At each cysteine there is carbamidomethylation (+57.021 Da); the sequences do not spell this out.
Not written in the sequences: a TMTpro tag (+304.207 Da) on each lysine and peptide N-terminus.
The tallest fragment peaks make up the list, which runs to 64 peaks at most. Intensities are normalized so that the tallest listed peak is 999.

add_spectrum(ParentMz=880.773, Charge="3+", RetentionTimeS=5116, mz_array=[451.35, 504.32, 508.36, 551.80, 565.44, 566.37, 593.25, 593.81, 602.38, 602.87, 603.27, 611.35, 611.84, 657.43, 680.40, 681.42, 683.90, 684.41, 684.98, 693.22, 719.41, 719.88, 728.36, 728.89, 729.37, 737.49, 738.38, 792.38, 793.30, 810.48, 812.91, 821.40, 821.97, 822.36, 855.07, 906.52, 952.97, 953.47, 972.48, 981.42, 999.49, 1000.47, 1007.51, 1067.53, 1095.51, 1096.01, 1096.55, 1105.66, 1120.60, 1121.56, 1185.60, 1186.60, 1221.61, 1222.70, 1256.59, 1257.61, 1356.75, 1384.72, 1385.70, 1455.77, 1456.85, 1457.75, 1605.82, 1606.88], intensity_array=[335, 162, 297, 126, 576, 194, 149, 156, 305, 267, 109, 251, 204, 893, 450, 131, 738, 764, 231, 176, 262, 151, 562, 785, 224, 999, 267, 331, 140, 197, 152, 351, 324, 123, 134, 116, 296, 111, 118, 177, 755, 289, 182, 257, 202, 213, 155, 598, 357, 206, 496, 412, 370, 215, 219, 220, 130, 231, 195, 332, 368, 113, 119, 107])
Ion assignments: y1 (451.35), y2 (508.36), y3 (565.44), y3+i (566.37), b10-H2O^2 (602.38), b10^2 (611.35), y4 (680.40), y4+i (681.42), b11-H2O^2 (683.90), y5-H2O or b12-H2O^2 (719.41), b12^2 (728.36), y5 (737.49), y5+i (738.38), b5 (792.38), b5+i (793.30), b13^2 (821.40), b7 (906.52), y7 (999.49), y7+i (1000.47), b8 (1007.51), b19^2 (1095.51), b9 (1120.60), b9+i (1121.56), y8 (1185.60), y8+i (1186.60), b10 (1221.61), b10+i (1222.70), y9 (1256.59), b11 (1384.72), b11+i (1385.70), b12 (1455.77), b12+i (1456.85)
Putative peptide: ATDAEGGTLTYAWDFGDGGK, almost certain, 99%
Modified residues: only the fixed ones
Share of listed intensity explained: 58%
Cleavages seen: 13 of 19
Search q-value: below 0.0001
Taxon: Streptomyces formicae

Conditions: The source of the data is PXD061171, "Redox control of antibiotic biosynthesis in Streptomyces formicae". The sample was obtained from Streptomyces formicae. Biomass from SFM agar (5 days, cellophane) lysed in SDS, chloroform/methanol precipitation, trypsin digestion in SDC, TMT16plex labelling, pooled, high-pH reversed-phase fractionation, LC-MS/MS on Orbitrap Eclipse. The sample: material: whole-cell biomass; medium: SFM agar; time: 5 days growth. Protease: trypsin. The peptide ions were fragmented by CID; the mass spectrometer was Orbitrap Eclipse. Fragment masses are of low resolution, good to about 0.5 m/z.